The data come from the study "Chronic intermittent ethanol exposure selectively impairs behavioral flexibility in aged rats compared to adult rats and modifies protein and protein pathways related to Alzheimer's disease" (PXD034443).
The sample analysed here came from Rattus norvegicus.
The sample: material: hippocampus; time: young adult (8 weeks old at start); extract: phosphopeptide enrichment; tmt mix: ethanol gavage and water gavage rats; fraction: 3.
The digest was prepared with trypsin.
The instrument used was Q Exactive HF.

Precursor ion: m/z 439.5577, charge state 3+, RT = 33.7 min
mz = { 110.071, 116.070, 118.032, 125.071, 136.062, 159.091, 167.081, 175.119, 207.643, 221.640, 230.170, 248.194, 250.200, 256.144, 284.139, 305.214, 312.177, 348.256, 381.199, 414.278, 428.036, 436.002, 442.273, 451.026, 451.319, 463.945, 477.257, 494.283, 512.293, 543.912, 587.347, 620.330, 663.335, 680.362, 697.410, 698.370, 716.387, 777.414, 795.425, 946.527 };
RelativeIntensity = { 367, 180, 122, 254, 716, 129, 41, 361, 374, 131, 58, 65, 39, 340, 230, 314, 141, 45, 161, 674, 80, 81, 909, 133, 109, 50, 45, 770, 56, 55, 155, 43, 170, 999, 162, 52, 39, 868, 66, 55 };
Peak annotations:
175.119 → y1 +R
312.177 → y2 +H
442.273 → b1 +[+304.2071]-H
221.640 → b1(2+)
381.199 → y3-98
494.283 → y4-98
680.362 → y5-98
777.414 → y6-98
414.278 → a1
697.410 → a3
256.144 → internal PW-28
284.139 → internal PW
110.071 → Imm-H
159.091 → Imm-W
305.214 → cleaved tag
Matches:
  [+304.2071]-HPWIS[+79.9663]HR (confidence 0.99)
Calculated monoisotopic mass: 1315.6511 Da | Precursor mass error: +0.1 ppm | Matched intensity: 68% | Cleavages seen: 3 of 6 | Protein match: Calcium/calmodulin-dependent protein kinase type II subunit alpha (Camk2a, P11275) | Location: 268-274 | Species: Rattus norvegicus